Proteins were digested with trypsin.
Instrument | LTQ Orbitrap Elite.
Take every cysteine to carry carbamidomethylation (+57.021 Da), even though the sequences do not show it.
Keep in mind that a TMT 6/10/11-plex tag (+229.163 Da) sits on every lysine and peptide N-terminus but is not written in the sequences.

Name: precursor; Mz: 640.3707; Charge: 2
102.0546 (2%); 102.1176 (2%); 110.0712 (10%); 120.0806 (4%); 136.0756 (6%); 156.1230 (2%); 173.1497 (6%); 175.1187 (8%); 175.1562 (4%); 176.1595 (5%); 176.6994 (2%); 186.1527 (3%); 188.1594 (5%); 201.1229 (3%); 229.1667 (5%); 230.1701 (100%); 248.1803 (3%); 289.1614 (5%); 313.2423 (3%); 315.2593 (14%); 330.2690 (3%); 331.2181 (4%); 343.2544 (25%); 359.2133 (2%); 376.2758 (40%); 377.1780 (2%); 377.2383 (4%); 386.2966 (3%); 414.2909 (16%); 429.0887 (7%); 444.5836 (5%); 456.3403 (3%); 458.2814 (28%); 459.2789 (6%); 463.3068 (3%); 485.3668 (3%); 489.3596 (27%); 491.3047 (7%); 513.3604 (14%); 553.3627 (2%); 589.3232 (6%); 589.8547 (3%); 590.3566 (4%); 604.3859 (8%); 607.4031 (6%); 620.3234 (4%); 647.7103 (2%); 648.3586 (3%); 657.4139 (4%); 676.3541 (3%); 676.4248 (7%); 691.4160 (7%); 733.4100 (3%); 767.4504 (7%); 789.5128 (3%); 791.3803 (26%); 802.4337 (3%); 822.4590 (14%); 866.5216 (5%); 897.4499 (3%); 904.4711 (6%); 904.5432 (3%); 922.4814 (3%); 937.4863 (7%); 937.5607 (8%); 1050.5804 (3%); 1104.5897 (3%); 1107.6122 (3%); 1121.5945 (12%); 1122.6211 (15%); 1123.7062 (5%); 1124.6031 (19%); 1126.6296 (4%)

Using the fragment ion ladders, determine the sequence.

Precursor m/z 640.3707, charge 2+, neutral mass 1278.727 Da.

Start at 19.018 (water plus a proton) and follow the y series from the C-terminus:
y1 376.2758: +357.2580 = K(+229.16)
y2 489.3596: +113.0838 = L/I
y3 604.3859: +115.0263 = D
y4 691.4160: +87.0301 = S
y5 822.4590: +131.0430 = M
y6 937.4863: +115.0273 = D
Going from the last y ion to the whole peptide (MH+): 342.25 = L/I with the terminal +229.16

b ions, from the N-terminus, starting at a proton (1.007):
b1 343.2544: +342.2471 = L/I with the terminal +229.16
b2 458.2814: +115.0270 = D
b3 589.3232: +131.0418 = M
b4 676.3541: +87.0309 = S
b5 791.3803: +115.0262 = D
b6 904.4711: +113.0908 = L/I
Step from the final b ion to the whole peptide (MH+ - H2O): 357.25 = K(+229.16)

The spectrum is assigned to LDMSDLK, calculated mass 1278.726 Da. The steps do not tell L from I, so the letters chosen there are not shown by the ladders.

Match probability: 99%
Marked peaks: y1 (376.2758), y2 (489.3596), y3 (604.3859), y4 (691.4160), y5 (822.4590), y6 (937.4863), b1 (343.2544), b2 (458.2814), b3 (589.3232), b4 (676.3541), b5 (791.3803), b6 (904.4711), a1 (315.2593), a4 (648.3586), intact tag (230.1701)